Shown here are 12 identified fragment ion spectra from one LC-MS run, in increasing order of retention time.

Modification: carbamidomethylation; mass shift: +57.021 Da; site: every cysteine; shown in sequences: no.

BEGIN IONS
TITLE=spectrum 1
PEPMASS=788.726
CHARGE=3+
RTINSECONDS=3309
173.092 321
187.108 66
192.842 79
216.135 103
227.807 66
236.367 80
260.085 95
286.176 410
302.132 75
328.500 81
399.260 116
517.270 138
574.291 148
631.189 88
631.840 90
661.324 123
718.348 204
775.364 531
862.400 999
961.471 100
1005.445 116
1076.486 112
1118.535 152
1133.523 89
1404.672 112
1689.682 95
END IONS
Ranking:
#1 TALLSKPSSTSASGDVSGGSGGGGQAK | 0.90
Modified residues: none; Molecular formula: C95H162N30O40; Explained intensity: 77%; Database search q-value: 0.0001
Fragment assignments: 173.092 (b2), 187.108 (int. VS), 216.135 (int. SK), 286.176 (b3), 302.132 (int. DVS), 399.260 (b4), 517.270 (y6), 574.291 (y7), 661.324 (y8), 718.348 (y9), 775.364 (y10), 862.400 (y11), 961.471 (y12), 1076.486 (y13), 1133.523 (y14)

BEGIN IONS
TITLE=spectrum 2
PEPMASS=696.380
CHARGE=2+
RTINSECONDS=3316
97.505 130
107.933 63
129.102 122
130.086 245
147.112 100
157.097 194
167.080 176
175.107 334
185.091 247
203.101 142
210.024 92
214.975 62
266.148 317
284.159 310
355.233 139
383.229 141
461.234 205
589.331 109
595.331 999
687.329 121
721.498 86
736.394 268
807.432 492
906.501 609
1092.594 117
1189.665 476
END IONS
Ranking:
#1 TTPSVVAFKGQEK | 0.99
Modified residues: none; Molecular formula: C62H102N16O20; Explained intensity: 83%; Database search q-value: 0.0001
Fragment assignments: 129.102 (y1-18), 130.086 (y1-17), 147.112 (y1), 175.107 (a2), 185.091 (b2-18), 203.101 (b2), 266.148 (int. PSV-18), 284.159 (int. PSV), 383.229 (int. PSVV), 461.234 (y4), 589.331 (y5), 595.331 (y11^2), 736.394 (y6), 807.432 (y7), 906.501 (y8), 1092.594 (y10), 1189.665 (y11)

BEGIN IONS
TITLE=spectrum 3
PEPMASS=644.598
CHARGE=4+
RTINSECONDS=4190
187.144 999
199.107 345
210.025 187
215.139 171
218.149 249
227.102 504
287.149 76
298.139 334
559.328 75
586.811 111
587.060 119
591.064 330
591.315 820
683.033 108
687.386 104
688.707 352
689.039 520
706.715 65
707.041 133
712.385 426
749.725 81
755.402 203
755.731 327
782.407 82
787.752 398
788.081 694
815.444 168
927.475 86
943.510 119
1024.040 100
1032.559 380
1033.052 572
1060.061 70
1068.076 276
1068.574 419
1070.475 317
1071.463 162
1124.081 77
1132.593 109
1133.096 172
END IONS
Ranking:
#1 TLPEAPLIREQQQQQQQQQKR | 0.90
Modified residues: none; Molecular formula: C108H183N37O36; Explained intensity: 84%; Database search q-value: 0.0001
Fragment assignments: 187.144 (a2), 199.107 (int. PE-28), 215.139 (b2), 227.102 (int. PE), 298.139 (int. PEA), 559.328 (y4), 591.064 (y19^4), 591.315 (b6-18), 687.386 (y5), 688.707 (y16^3), 689.039 (y16^3 13C), 712.385 (y17^3), 755.402 (y18^3), 755.731 (y18^3 13C), 787.752 (y19^3), 788.081 (y19^3 13C), 815.444 (y6), 927.475 (y14^2), 943.510 (y7), 1024.040 (y16-17^2), 1032.559 (y16^2), 1033.052 (y16^2 13C), 1068.076 (y17^2), 1068.574 (y17^2 13C), 1124.081 (y18-17^2), 1132.593 (y18^2), 1133.096 (y18^2 13C)

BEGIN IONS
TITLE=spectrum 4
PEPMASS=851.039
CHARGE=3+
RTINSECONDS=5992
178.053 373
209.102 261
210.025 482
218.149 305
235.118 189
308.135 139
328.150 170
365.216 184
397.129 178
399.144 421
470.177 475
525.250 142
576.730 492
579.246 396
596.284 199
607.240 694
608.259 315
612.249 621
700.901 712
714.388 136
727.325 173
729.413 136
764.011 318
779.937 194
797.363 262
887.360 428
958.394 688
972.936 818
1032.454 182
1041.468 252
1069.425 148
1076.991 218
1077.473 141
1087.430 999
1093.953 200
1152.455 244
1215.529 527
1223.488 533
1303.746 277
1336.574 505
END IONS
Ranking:
#1 TCHAHPTMSEALKEACMACFAK | 0.99
Modified residues: only the fixed ones; Molecular formula: C105H167N31O33S5; Explained intensity: 77%; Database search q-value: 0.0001
Fragment assignments: 209.102 (int. HA), 218.149 (y2), 235.118 (int. HP), 365.216 (y3), 399.144 (b3), 470.177 (b4), 525.250 (y4), 576.730 (b10^2), 579.246 (a5), 596.284 (y5), 607.240 (b5), 612.249 (b11^2), 727.325 (y6), 764.011 (y20^3), 797.363 (b14^2), 887.360 (y7), 958.394 (y8), 972.936 (y17^2), 1032.454 (y18-18^2), 1041.468 (y18^2), 1069.425 (y9-18), 1076.991 (y19^2), 1087.430 (y9), 1093.953 (b19^2), 1152.455 (b10), 1215.529 (y10), 1223.488 (b11), 1336.574 (b12)

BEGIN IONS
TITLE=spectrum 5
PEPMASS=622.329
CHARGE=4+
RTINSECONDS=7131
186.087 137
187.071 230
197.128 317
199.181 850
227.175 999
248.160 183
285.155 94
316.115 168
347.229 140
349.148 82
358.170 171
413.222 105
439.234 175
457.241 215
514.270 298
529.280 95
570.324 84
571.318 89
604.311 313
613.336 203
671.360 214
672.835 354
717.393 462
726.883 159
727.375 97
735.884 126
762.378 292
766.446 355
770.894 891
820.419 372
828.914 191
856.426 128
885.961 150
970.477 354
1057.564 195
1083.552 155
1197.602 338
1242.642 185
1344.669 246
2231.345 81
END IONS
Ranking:
#1 DNKVFILGEEVGQYQGAYKVTK | 0.99
Modified residues: none; Molecular formula: C113H176N28O35; Explained intensity: 35%; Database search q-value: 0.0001
Fragment assignments: 248.160 (y2), 285.155 (int. VGQ), 316.115 (int. GEE), 347.229 (y3), 349.148 (int. GQY), 358.170 (b3), 439.234 (b4-18), 457.241 (b4), 529.280 (y9^2), 604.311 (b5), 671.360 (y12^2), 717.393 (b6), 726.883 (y13-18^2), 727.375 (y13-17^2), 735.884 (y13^2), 766.446 (y7), 828.914 (y15^2), 1057.564 (y9), 1242.642 (y11)
Probable second peptide in the scan: IIVPVFNLNNEVTHTR, 3+, precursor 622.68. Ions: 227.175 (b2), 413.222 (y3), 514.270 (y4), 856.426 (y7), 1083.552 (y9), 1197.602 (y10), 1344.669 (y11)

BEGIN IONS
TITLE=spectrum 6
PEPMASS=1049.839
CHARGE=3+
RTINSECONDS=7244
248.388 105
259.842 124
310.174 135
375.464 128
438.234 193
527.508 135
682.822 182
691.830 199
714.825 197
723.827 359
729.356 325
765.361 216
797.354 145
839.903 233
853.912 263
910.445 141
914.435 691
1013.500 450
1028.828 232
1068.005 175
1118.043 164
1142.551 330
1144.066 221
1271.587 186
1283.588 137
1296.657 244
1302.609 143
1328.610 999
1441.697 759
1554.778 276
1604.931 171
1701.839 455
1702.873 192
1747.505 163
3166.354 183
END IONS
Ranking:
#1 ALDEEM(+15.99)ERDNKVFILGEEVGQYQGAYK | 0.90
Modified residues: oxidation on M6; Molecular formula: C137H211N35O48S; Explained intensity: 67%; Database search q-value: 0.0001
Fragment assignments: 310.174 (y2), 438.234 (y4), 714.825 (b12-18^2), 723.827 (b12^2), 729.356 (y6), 797.354 (b13^2), 853.912 (b14^2), 910.445 (b15^2), 914.435 (y8), 1013.500 (y9), 1068.005 (b18^2), 1142.551 (y10), 1271.587 (y11), 1283.588 (b11-64), 1328.610 (y12), 1441.697 (y13), 1554.778 (y14), 1701.839 (y15)

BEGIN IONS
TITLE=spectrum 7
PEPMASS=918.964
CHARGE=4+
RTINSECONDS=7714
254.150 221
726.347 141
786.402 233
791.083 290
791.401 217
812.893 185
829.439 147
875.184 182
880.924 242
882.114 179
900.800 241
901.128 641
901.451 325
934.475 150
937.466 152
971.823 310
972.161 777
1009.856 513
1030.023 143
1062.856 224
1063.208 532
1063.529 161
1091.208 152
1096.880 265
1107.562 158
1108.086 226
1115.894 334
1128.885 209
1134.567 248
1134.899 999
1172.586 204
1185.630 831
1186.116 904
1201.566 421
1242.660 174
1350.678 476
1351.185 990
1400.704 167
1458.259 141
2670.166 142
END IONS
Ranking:
#1 GTLGGTCLNVGCIPSKALLHATHLYHDAHANFAR | 0.90
Modified residues: only the fixed ones; Molecular formula: C160H250N50O46S2; Explained intensity: 46%; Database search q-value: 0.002
Fragment assignments: 254.150 (b3-18), 726.347 (y12^2), 786.402 (y7), 880.924 (y15^2), 900.800 (y24^3), 901.128 (y24^3 13C), 937.466 (y16^2), 971.823 (y26^3), 972.161 (y26^3 13C), 1062.856 (y28^3), 1134.567 (y31^3), 1185.630 (y21^2), 1201.566 (y10), 1350.678 (y24^2), 1351.185 (y24^2 13C)

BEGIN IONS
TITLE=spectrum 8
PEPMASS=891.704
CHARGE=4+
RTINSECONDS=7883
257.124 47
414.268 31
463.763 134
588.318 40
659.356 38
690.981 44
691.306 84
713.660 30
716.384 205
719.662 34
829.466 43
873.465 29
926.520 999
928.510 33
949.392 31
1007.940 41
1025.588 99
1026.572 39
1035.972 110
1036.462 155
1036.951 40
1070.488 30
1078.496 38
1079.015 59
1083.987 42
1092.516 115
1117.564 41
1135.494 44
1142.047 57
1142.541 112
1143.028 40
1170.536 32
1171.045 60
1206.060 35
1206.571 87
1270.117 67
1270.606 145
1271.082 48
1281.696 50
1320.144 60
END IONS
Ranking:
#1 GKGGSMHMYSVKNNFFGGNGIVGAQVPIGAGLGWR | 0.90
Modified residues: none; Molecular formula: C159H243N47O43S2; Explained intensity: 72%; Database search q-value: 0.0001
Fragment assignments: 257.124 (int. GAQ), 463.763 (y9^2), 588.318 (y5), 659.356 (y6), 690.981 (b20^3), 716.384 (y7), 829.466 (y8), 926.520 (y9), 949.392 (b9), 1025.588 (y10), 1035.972 (b20^2), 1083.987 (b21-17^2), 1092.516 (b21^2), 1135.494 (b11), 1142.047 (b22^2), 1142.541 (b22^2 13C), 1170.536 (b23^2), 1171.045 (b23^2 13C), 1206.060 (b24^2), 1206.571 (b24^2 13C), 1270.117 (b25^2), 1281.696 (y13)

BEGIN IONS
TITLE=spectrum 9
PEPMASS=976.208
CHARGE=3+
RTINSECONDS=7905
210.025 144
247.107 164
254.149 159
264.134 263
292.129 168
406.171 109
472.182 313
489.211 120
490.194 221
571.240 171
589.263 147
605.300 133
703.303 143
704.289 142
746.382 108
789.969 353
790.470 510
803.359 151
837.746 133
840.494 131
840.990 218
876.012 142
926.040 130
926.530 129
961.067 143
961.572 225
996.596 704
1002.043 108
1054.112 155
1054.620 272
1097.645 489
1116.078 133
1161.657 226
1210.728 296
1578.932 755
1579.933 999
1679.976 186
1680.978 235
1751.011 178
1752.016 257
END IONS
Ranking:
#1 QYNTVDVSVAVATPTGLITPIVKNAQAR | 0.90
Modified residues: none; Molecular formula: C129H216N36O41; Explained intensity: 79%; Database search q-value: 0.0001
Fragment assignments: 264.134 (a2), 292.129 (b2), 406.171 (b3), 489.211 (b4-18), 490.194 (b4-17), 589.263 (b5-17), 703.303 (b6-18), 704.289 (b6-17), 789.969 (y15^2), 790.470 (y15^2 13C), 803.359 (b7-17), 840.494 (y16^2), 840.990 (y16^2 13C), 876.012 (y17^2), 961.067 (y19^2), 961.572 (y19^2 13C), 996.596 (y9), 1054.112 (y21^2), 1054.620 (y21^2 13C), 1097.645 (y10), 1210.728 (y11), 1578.932 (y15), 1579.933 (y15 13C), 1679.976 (y16), 1680.978 (y16 13C), 1751.011 (y17), 1752.016 (y17 13C)

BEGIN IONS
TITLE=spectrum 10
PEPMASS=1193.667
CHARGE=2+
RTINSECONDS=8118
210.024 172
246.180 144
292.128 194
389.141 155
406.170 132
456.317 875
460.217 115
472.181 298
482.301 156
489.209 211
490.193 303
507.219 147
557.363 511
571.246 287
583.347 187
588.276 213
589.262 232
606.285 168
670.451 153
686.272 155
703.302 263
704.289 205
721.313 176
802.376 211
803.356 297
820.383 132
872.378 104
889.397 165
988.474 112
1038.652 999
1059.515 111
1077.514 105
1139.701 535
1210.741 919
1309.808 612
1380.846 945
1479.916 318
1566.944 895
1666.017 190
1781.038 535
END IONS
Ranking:
#1 QYNTVDVSVAVATPTGLITPIVK | 0.99
Modified residues: none; Molecular formula: C108H180N26O34; Explained intensity: 90%; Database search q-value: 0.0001
Fragment assignments: 246.180 (y2), 292.128 (b2), 389.141 (b3-17), 406.170 (b3), 456.317 (y4), 489.209 (b4-18), 490.193 (b4-17), 507.219 (b4), 557.363 (y5), 583.347 (int. PTGLIT), 588.276 (b5-18), 589.262 (b5-17), 606.285 (b5), 670.451 (y6), 703.302 (b6-18), 704.289 (b6-17), 721.313 (b6), 802.376 (b7-18), 803.356 (b7-17), 820.383 (b7), 889.397 (b8-18), 988.474 (b9-18), 1038.652 (y10), 1059.515 (b10-18), 1077.514 (b10), 1139.701 (y11), 1210.741 (y12), 1309.808 (y13), 1380.846 (y14), 1479.916 (y15), 1566.944 (y16), 1666.017 (y17), 1781.038 (y18)

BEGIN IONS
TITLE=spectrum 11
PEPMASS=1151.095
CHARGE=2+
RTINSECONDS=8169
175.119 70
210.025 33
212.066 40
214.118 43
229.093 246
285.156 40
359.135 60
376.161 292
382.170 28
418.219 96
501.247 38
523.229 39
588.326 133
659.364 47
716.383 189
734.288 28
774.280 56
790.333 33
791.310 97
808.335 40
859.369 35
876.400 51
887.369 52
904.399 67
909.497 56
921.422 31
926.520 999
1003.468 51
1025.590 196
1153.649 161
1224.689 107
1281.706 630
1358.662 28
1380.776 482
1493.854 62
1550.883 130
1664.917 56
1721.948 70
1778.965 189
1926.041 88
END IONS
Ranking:
#1 NNFFGGNGIVGAQVPIGAGLGWR | 0.99
Modified residues: none; Molecular formula: C105H157N31O28; Explained intensity: 93%; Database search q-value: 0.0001
Fragment assignments: 175.119 (y1), 212.066 (b2-17), 229.093 (b2), 285.156 (int. NGI), 359.135 (b3-17), 376.161 (b3), 418.219 (y3), 523.229 (b4), 588.326 (y5), 659.364 (y6), 716.383 (y7), 734.288 (b7-17), 790.333 (b8-18), 791.310 (b8-17), 808.335 (b8), 904.399 (b9-17), 909.497 (y9-17), 921.422 (b9), 926.520 (y9), 1003.468 (b10-17), 1025.590 (y10), 1153.649 (y11), 1224.689 (y12), 1281.706 (y13), 1380.776 (y14), 1493.854 (y15), 1550.883 (y16), 1664.917 (y17), 1721.948 (y18), 1778.965 (y19), 1926.041 (y20)

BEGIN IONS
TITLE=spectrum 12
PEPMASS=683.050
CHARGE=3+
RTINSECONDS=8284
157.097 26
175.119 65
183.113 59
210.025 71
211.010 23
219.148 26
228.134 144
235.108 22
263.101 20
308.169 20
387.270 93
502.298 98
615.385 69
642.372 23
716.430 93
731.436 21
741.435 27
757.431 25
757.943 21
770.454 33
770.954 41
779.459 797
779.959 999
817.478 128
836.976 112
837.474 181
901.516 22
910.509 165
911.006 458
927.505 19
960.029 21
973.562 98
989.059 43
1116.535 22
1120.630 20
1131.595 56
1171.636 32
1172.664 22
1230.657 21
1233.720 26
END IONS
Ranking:
#1 AGVFDPARLFGVTTLDLVR | 0.99
Modified residues: none; Molecular formula: C94H151N25O26; Explained intensity: 79%; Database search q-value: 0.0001
Fragment assignments: 157.097 (int. GV), 175.119 (y1), 228.134 (b3), 235.108 (int. FD-28), 263.101 (int. FD), 387.270 (y3), 502.298 (y4), 615.385 (y5), 642.372 (int. PARLFG), 716.430 (y6), 770.454 (y14-18^2), 770.954 (y14-17^2), 779.459 (y14^2), 779.959 (y14^2 13C), 817.478 (y7), 836.976 (y15^2), 837.474 (y15^2 13C), 910.509 (y16^2), 927.505 (b9), 973.562 (y9), 1120.630 (y10), 1131.595 (b11), 1230.657 (b12), 1233.720 (y11)

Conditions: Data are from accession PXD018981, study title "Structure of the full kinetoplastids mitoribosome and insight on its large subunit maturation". The study's record names Leishmania tarentolae and Trypanosoma cruzi cruzi. Digestion enzyme: trypsin. Measured on Q Exactive.